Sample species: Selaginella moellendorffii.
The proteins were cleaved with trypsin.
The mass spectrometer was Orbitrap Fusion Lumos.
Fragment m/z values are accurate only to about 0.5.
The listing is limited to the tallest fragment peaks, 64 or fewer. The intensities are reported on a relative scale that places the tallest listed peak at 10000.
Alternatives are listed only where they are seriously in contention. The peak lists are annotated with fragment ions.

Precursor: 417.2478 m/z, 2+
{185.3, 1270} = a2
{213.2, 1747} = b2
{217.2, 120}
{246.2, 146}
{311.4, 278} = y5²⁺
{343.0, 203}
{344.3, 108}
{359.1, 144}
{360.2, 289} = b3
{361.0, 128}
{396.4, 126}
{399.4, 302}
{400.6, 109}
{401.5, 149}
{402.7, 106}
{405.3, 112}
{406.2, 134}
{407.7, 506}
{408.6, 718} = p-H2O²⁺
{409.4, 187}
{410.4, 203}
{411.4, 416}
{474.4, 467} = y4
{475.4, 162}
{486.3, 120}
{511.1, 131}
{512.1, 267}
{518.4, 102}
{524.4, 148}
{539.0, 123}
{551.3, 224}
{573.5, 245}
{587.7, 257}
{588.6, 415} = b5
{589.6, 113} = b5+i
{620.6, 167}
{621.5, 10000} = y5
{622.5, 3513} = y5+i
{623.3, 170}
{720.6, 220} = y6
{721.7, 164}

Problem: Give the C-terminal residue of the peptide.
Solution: Arginine, symbol R.

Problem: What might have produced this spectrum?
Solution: LVFDIAR (confidence 98%)

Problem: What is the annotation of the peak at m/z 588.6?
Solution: The ion at m/z 588.6 is b5, corresponding to the first 5 residues (LVFDI), charge 1+.

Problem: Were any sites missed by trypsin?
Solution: None present.

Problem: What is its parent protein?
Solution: tyrosine--tRNA ligase (SELMODRAFT_140742, D8QSG6), residues 143 to 149.